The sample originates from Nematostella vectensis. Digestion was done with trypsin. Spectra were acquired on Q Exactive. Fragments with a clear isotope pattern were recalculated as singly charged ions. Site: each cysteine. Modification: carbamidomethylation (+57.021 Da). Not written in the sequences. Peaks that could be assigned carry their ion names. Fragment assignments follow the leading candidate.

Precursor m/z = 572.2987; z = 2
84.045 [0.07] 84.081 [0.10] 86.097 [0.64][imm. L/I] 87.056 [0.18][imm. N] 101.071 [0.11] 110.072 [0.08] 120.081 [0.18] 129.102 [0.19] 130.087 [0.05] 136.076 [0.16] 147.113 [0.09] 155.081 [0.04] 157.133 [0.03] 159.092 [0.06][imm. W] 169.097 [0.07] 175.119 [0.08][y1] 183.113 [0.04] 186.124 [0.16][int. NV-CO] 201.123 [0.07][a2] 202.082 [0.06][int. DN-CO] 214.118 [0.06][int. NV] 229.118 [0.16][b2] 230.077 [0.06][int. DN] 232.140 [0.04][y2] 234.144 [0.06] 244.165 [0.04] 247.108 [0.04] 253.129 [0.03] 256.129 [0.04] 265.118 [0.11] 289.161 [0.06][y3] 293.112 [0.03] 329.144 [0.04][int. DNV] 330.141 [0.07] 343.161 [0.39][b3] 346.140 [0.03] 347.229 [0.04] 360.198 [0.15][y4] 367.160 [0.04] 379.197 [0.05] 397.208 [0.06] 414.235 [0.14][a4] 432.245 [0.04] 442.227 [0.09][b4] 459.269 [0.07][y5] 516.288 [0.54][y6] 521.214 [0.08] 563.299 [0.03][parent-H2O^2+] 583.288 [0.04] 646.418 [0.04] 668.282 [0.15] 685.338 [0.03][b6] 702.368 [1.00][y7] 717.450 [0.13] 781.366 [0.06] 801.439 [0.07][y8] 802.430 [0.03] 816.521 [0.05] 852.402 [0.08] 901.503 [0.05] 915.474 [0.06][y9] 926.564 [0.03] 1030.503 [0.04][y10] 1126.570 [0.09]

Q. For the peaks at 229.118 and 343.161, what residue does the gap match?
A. The spacing of 114.043 matches asparagine (N), whose residue mass is 114.043.

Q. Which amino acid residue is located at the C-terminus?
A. Arginine, written R.

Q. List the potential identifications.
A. LDNVWGVAGGR
Posterior probability: 99%

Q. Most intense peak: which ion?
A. Peak m/z 702.368 -> y7: the last 7 residues (WGVAGGR), charge 1+.

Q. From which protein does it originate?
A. Programmed cell death protein 4 (NEMVEDRAFT_v1g233387, A7SMV1), residues 288 to 298.

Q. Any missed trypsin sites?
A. No site was missed.